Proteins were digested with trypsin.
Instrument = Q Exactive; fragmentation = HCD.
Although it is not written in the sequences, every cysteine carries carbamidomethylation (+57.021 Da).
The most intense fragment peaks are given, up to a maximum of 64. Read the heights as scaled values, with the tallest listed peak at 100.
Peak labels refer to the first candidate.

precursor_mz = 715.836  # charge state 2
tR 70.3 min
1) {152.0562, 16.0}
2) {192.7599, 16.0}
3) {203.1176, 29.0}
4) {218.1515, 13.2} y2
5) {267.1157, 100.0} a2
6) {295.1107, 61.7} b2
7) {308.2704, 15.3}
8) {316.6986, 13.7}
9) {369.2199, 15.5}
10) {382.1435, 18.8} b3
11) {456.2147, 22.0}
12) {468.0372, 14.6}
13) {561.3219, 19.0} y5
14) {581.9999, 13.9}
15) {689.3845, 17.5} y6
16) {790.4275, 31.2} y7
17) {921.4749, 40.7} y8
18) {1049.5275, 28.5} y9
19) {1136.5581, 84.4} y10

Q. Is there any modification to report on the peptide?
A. Yes, it bears oxidation on M1.

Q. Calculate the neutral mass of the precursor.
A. 1429.657 Da, calculated as (m/z − 1.00728) × 2.

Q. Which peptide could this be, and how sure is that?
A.
  M[Oxidation]FSQMTQETLAK - 99%

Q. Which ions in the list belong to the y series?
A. y2, y5, y6, y7, y8, y9 and y10.

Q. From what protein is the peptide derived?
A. Rhodanese domain-containing protein (aq_1599, O67534), residues 35 to 46.

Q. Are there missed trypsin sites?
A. Zero missed sites.

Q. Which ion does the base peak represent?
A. m/z 267.1157 represents a2, namely the first 2 residues (MF), charge 1+, minus CO.